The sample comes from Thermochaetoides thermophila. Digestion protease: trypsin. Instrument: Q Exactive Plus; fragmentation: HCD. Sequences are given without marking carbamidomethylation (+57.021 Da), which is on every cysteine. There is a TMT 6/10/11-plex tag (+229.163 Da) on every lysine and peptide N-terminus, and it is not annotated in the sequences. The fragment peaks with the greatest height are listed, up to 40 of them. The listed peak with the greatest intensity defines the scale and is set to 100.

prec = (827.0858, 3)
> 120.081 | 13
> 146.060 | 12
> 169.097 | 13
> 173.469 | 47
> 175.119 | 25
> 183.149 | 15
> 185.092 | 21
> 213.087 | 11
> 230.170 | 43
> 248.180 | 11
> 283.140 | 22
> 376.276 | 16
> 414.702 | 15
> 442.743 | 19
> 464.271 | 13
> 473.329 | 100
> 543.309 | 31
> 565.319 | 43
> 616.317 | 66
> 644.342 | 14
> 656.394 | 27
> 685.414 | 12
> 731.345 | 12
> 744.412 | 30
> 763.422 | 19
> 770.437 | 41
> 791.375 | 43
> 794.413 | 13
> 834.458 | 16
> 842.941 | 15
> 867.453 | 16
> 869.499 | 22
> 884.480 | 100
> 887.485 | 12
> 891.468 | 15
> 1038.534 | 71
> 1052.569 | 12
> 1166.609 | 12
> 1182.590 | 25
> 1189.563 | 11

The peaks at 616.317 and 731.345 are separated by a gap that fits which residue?
The observed gap, 115.028, agrees with the residue mass of aspartate (D), 115.027.

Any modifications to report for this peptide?
No modification to report.

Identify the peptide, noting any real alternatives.
GQQLNNPANMGSPLPDGAGQQR
Estimated confidence: confident
Alternative assignments: none

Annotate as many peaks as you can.
175.119 is y(1)+, 616.317 is y(6)+, 731.345 is y(7)+, 414.702 is y(8)++, 1038.534 is y(10)+, 1182.590 is y(12)+, 543.309 is b(3)+, 656.394 is b(4)+, 770.437 is b(5)+, 884.480 is b(6)+, 1052.569 is b(8)+, 1166.609 is b(9)+, 867.453 is b(6)-NH3+, 169.097 is int PA, 185.092 is int SP, 213.087 is int PD, 283.140 is int NPA, 230.170 is intact tag

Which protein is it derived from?
LisH domain-containing protein (CTHT_0047260, G0S9V0, Chaetomium thermophilum), residues 504 to 525.

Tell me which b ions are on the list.
b3, b4, b5, b6, b8 and b9.

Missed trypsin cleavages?
No site was missed.

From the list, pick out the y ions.
y1, y6, y7, y8, y10 and y12.